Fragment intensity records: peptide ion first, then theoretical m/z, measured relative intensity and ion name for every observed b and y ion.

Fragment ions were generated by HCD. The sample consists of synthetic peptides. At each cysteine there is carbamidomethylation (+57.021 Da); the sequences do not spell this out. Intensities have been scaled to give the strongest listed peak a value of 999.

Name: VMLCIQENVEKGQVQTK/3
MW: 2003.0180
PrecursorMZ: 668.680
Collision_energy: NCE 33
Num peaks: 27
147.113 120 y1
231.116 999 b2
248.160 330 y2
344.200 120 b3
376.219 220 y3
394.735 20 y7^2
475.287 170 y4
504.231 60 b4
508.790 20 y9^2
565.812 80 y10^2
603.346 60 y5
630.333 150 y11^2
660.367 500 y6
694.362 440 y12^2
750.904 719 y13^2
788.462 340 y7
830.920 919 y14^2
878.940 130 b15^2
887.462 809 y15^2
917.505 360 y8
952.982 130 y16^2
988.459 40 b8
1016.573 150 y9
1130.616 260 y10
1259.659 260 y11
1387.718 180 y12
1500.802 50 y13

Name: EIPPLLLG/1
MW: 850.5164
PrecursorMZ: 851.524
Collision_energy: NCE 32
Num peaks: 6
243.134 30 b2
512.344 60 y5
550.324 60 b5
609.397 999 y6
663.408 100 b6
776.492 40 b7

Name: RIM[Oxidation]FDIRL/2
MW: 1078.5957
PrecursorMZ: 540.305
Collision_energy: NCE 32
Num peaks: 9
132.102 20 y1
270.192 40 b2
288.203 380 y2
401.287 999 y3
417.228 10 b3
474.758 40 b7^2
679.323 500 b5
792.407 20 b6
810.418 10 y6